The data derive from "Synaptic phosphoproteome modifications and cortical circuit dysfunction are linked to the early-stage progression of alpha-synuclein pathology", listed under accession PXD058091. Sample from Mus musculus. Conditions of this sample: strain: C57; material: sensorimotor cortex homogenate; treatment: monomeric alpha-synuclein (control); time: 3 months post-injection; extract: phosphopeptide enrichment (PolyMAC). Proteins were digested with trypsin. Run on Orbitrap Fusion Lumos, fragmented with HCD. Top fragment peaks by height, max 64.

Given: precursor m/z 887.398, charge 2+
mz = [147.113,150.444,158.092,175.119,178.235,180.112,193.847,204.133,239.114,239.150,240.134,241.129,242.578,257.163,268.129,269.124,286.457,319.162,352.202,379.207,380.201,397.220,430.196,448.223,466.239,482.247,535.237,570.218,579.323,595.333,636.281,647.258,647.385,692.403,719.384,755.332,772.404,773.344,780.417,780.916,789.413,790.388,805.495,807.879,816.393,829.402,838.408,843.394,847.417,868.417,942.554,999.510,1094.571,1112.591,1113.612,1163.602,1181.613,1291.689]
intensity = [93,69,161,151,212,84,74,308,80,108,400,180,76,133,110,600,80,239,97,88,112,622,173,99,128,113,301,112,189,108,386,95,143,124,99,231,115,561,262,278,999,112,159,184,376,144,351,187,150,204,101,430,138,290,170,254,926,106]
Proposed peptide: GT(ph)QKS(ph)IIIHTSEDGK (confidence 0.99)
Elemental formula: C68H118N20O31P2; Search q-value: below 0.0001; Observed mass: 1772.781 Da
Identified fragments: 1181.613: y11-98; 397.220: b4-98; 269.124: b3-98; 773.344: y7; 999.510: y9; 636.281: y6; 838.408: precursor-98^2; 204.133: y2; 535.237: y5; 1112.591: y10; 319.162: y3; 755.332: y7-18; 868.417: y8-18; 430.196: y4-18; 1094.571: y10-18; 257.163: int(QK); 790.388: b7-98; 719.384: y13-98^2; 147.113: y1; 239.114: int(HT)